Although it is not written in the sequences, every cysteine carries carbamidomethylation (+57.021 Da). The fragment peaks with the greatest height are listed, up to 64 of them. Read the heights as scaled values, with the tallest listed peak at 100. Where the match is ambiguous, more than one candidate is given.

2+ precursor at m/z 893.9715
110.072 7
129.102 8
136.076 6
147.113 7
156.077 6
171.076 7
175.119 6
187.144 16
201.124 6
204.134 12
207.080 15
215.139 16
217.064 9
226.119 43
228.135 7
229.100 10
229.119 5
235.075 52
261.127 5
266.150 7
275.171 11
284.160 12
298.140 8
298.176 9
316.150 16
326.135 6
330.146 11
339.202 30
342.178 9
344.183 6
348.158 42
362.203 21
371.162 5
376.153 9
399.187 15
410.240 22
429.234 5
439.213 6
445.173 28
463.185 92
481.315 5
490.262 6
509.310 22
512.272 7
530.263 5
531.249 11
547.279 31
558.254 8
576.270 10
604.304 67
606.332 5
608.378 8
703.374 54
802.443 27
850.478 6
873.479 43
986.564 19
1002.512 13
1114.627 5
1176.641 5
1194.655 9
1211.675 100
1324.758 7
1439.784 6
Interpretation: M(+15.99)SLDLPQIAVVGGQSAGK (prob. 99%)
PTMs: oxidation on M1
Elemental formula: C76H131N21O26S
Calculated monoisotopic mass: 1785.9295 Da
Error: -0.6 ppm
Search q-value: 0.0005
Precursor neutral mass: 1785.928 Da
Peptide ends: one end was not made by the enzyme
Order taken from the database: M1-S2
Peaks accounted for:
110.072 7 ?
129.102 8 y1-H2O
136.076 6 ?
147.113 7 y1
156.077 6 ?
171.076 7 b2-CH4SO
175.119 6 ?
187.144 16 ?
201.124 6 int. SL
204.134 12 y2
207.080 15 a2
215.139 16 ?
217.064 9 b2-H2O
226.119 43 int. PQ
228.135 7 ?
229.100 10 ?
229.119 5 int. LD
235.075 52 b2
261.127 5 ?
266.150 7 ?
275.171 11 y3
284.160 12 b3-CH4SO
298.140 8 int. SLD-H2O
298.176 9 ?
316.150 16 int. SLD
326.135 6 ?
330.146 11 b3-H2O
339.202 30 int. LPQ
342.178 9 int. VGGQ
344.183 6 ?
348.158 42 b3
362.203 21 y4
371.162 5 ?
376.153 9 ?
399.187 15 b4-CH4SO
410.240 22 int. PQIA
429.234 5 int. SLDL
439.213 6 ?
445.173 28 b4-H2O
463.185 92 b4
481.315 5 ?
490.262 6 y5
509.310 22 int. PQIAV
512.272 7 b5-CH4SO
530.263 5 y6-NH3
531.249 11 ?
547.279 31 y6
558.254 8 b5-H2O
576.270 10 b5
604.304 67 y7
606.332 5 ?
608.378 8 int. PQIAVV
703.374 54 y8
802.443 27 y9
850.478 6 ?
873.479 43 y10
986.564 19 y11
1002.512 13 ?
1114.627 5 y12
1176.641 5 ?
1194.655 9 y13-NH3
1211.675 100 y13
1324.758 7 y14
1439.784 6 y15

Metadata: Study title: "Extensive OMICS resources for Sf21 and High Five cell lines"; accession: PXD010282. Species listed for the study: Spodoptera frugiperda and Trichoplusia ni. The sample: strain: Sf21; material: cells; extract: tryptic peptides, high pH reversed-phase prefractionated; method: MaxQuant Andromeda peak list, HCD FTMS. The digesting enzyme was trypsin. Charge deconvolution was applied to those fragments whose charge was readable.